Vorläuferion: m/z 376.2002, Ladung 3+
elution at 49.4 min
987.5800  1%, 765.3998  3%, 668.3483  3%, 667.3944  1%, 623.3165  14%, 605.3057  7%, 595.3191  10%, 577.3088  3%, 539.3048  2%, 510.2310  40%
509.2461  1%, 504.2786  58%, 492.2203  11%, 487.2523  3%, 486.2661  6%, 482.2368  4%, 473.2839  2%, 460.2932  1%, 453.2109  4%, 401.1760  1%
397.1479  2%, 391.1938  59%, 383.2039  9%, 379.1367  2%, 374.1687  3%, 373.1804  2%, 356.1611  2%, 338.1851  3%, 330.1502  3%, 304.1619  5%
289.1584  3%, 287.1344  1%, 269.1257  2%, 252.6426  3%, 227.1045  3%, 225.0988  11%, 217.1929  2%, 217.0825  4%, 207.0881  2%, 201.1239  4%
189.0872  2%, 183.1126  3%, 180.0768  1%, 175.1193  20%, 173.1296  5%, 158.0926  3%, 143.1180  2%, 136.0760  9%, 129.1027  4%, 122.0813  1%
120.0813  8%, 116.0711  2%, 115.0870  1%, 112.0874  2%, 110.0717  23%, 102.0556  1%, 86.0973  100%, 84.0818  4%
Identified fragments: 175.1193 (y1 +R), 304.1619 (y2 +E), 391.1938 (y3 +S), 504.2786 (y4 +L), 252.6426 (y4^2), 225.0988 (b2 +HS), 338.1851 (b3 +I), 453.2109 (b4 +D), 510.2310 (b5 +G), 623.3165 (b6 +I), 158.0926 (y1-NH3), 287.1344 (y2-NH3), 373.1804 (y3-H2O), 374.1687 (y3-NH3), 486.2661 (y4-H2O), 487.2523 (y4-NH3), 207.0881 (b2-H2O), 492.2203 (b5-H2O), 605.3057 (b6-H2O), 482.2368 (a5), 595.3191 (a6), 173.1296 (SI-CO internal), 183.1126 (SI-H2O internal), 189.0872 (SE-CO internal), 201.1239 (SI internal), 217.0825 (SE internal), 86.0973 (immonium L/I), 102.0556 (immonium E), 110.0717 (immonium H), 112.0874 (immonium R-NH3)
Peptide: HSIDGILSER
ID confidence: almost certain
Other contenders: none close
Modifications: none; Formula: C47H79N15O17; Mass error: +0.8 ppm; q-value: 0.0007; Protein: Paired box protein Pax-3 (PAX3, P23760); Residues: 186-195; Organism: Homo sapiens; Measured neutral mass: 1125.579 Da

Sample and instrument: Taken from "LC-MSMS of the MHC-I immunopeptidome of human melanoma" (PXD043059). Sample source (organism): Homo sapiens. Protease: none. Acquisition instrument: orbitrap.